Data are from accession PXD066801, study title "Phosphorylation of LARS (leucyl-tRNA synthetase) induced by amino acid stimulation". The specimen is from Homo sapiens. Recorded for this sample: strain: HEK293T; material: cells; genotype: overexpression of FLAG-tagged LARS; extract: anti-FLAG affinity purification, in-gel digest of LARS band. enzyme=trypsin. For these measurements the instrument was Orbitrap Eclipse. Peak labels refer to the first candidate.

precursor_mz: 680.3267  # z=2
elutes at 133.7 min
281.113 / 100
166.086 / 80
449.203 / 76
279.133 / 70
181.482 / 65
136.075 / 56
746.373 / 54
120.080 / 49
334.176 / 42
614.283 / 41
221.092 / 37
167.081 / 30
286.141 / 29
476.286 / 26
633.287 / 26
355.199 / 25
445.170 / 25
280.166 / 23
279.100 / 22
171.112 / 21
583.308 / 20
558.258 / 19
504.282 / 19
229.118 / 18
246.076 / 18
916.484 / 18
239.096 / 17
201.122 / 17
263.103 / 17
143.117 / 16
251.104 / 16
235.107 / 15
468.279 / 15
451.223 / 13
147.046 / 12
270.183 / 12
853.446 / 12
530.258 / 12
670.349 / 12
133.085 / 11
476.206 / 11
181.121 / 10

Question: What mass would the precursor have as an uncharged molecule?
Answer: The calculation (m/z − 1.00728) × 2 returns 1358.639 Da.

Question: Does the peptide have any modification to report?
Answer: None.

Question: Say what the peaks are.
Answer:
  120.080 imm(F)
  136.075 imm(Y)
  143.117 internal-IG-CO
  166.086 y(1)+
  171.112 internal-IG
  201.122 internal-SI
  221.092 internal-YG
  229.118 internal-LD
  251.104 a(2)+
  263.103 y(2)-H2O+
  279.100 b(2)+
  281.113 y(2)+
  286.141 internal-GLD
  334.176 internal-GIY
  355.199 internal-PSIG
  445.170 b(4)-H2O+
  449.203 internal-YGLD
  451.223 y(4)+
  468.279 internal-PSIGI
  558.258 b(5)-H2O+
  614.283 y(5)+
  633.287 b(6)+
  746.373 b(7)+

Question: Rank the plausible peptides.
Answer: YDPSIGIYGLDF
Match confidence: 99%

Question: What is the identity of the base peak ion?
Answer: m/z 281.113 is identified as y(2)+, representing the last 2 residues (DF), charge 1+.